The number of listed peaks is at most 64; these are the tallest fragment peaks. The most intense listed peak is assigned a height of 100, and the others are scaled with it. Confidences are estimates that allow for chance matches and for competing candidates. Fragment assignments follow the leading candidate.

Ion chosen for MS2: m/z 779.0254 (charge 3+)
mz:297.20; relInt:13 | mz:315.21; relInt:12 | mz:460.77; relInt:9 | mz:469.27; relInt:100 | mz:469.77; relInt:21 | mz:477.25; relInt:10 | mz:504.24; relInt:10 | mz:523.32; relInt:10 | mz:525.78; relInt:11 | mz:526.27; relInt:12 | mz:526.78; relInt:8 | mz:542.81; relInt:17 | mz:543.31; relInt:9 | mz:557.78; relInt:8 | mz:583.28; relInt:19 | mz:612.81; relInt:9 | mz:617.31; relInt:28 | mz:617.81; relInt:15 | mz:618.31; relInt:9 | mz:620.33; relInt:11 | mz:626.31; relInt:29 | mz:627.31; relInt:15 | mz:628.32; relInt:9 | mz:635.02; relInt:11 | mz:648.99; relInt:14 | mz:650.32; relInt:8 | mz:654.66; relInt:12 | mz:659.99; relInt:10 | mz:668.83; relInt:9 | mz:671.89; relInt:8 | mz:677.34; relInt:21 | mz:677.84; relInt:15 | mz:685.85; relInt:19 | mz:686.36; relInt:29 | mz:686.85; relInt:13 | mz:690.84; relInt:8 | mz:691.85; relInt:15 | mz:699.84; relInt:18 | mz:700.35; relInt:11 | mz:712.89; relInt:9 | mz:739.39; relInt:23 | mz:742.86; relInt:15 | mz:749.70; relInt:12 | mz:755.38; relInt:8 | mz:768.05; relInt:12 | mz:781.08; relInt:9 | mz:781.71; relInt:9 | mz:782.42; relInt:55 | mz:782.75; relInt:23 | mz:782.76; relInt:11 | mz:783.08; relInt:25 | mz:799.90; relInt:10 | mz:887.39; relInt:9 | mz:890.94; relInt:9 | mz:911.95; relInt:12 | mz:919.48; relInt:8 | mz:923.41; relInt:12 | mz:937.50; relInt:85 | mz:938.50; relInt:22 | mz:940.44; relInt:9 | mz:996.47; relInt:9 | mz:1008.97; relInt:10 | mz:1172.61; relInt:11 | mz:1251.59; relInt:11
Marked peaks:
  523.32 y5
  739.39 y7 +ES
  937.50 y9 +PT
  542.81 y10++ +F
  525.78 b9++
  1251.59 b11 +NS
  626.31 b11++
  469.27 b8++ or y9++
  699.84 b12++ or y13++
  919.48 y9-H2O or b8-H2O
  938.50 y9 isotope
ID: VGYFSMHDINSFPTESGFATK, fairly high, 90%
Molecular formula: C106H151N25O33S
Calculated monoisotopic mass: 2334.0627 Da
Share of listed intensity explained: 32%
Cleavages seen: 5 of 20
From protein: Histone deacetylase HOS3 (HOS3, Q02959)
Protein positions: 274-294
Species: Saccharomyces cerevisiae

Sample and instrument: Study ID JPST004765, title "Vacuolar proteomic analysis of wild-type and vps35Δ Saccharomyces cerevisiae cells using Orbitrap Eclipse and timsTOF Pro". Organism of origin: Saccharomyces cerevisiae. Experimental condition: strain: BY4741; material: isolated vacuoles; genotype: vps35 deletion; time: stationary phase. Protease: trypsin. MS2 resolution: low (0.5 m/z tolerance).